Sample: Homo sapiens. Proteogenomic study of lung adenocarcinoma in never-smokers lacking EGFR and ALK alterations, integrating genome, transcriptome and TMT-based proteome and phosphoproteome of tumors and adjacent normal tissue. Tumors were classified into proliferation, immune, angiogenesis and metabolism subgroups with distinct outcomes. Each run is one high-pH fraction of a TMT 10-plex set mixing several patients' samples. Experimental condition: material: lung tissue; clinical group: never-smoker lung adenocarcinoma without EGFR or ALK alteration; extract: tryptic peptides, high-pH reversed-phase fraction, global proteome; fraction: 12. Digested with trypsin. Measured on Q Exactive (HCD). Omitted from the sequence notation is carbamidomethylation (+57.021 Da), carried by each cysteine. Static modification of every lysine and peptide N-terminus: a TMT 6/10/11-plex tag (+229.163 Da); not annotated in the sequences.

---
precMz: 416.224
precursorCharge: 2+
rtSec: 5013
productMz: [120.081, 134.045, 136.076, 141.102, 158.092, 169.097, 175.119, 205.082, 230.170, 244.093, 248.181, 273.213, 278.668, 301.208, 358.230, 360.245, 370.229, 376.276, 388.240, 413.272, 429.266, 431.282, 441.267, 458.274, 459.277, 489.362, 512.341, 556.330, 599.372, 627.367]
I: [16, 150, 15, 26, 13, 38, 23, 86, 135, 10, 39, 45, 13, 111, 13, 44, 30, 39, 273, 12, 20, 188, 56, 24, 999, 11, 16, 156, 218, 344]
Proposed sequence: ASAPAAD (confidence 99%)
PTMs: only the fixed ones
Chemical formula: C32[13C]4H59N8[15N]O13
Theoretical neutral mass: 830.4337 Da
Share of listed intensity explained: 92%
Backbone bonds with an ion: 6 of 6
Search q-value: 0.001
Source protein: PDZ and LIM domain protein 7 (PDLIM7, Q9NR12)
Position in protein: 94-100
Species: Homo sapiens
Specificity: one end was not made by the enzyme
Residues the ladder does not order: none
Peak identities:
134.045 y(1)
141.102 internal AP-CO
169.097 internal AP
205.082 y(2)
230.170 whole tag
273.213 a(1)
301.208 b(1)
360.245 a(2)
370.229 b(2)-H2O
388.240 b(2)
431.282 a(3)
441.267 b(3)-H2O
459.277 b(3)
556.330 b(4)
599.372 a(5)
627.367 b(5)